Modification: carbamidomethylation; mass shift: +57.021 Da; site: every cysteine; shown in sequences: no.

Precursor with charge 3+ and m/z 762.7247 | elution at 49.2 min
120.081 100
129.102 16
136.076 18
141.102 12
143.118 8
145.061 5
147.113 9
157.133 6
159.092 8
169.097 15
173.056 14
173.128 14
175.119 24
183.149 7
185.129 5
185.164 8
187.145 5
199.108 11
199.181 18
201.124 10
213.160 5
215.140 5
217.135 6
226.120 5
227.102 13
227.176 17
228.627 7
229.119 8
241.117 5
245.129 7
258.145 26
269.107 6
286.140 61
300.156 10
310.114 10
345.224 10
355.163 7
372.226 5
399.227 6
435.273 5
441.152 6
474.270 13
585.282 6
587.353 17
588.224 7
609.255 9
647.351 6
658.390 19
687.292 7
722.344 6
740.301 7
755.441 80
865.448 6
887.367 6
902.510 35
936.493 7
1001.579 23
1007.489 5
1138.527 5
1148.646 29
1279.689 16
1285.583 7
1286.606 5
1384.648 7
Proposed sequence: DGLLDAIGDHMFVFPAIEVAR (prob. 99%)
Modifications: none
Formula: C104H160N26O30S
Theoretical neutral mass: 2285.1514 Da
Share of listed intensity explained: 74%
Bond coverage: 14 of 20
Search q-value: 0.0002
Source protein: Carboxylic ester hydrolase (V9LU50)
Protein positions: 399-419
Protein's organism: Gallus gallus
Residues the ladder does not order: D1-G2, D5-A6, I7-H10, V19-A20
Marked peaks:
y1: 175.119
y3: 345.224
y4: 474.270
y5: 587.353
y6: 658.390
y7: 755.441
y8: 902.510
y9: 1001.579
y10: 1148.646
y11: 1279.689
b2: 173.056
b3: 286.140
b4: 399.227
b6: 585.282
b10: 1007.489
b11: 1138.527
b12: 1285.583
b13: 1384.648
a2: 145.061
a3: 258.145
int. PA-CO: 141.102
int. AI-CO: 157.133
int. PA: 169.097
int. AI: 185.129
int. LL-CO: 199.181
int. LD-CO: 201.124
int. FP-CO: 217.135
int. LL: 227.176
int. LD: 229.119
int. FP: 245.129
int. HM: 269.107
int. LDA: 300.156
int. GDH: 310.114
int. GDHM: 441.152
immonium F: 120.081

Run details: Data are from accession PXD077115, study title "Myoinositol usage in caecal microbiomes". The sample material stems from Gallus gallus. The proteins underwent trypsin digestion. Instrument: Q Exactive HF, HCD.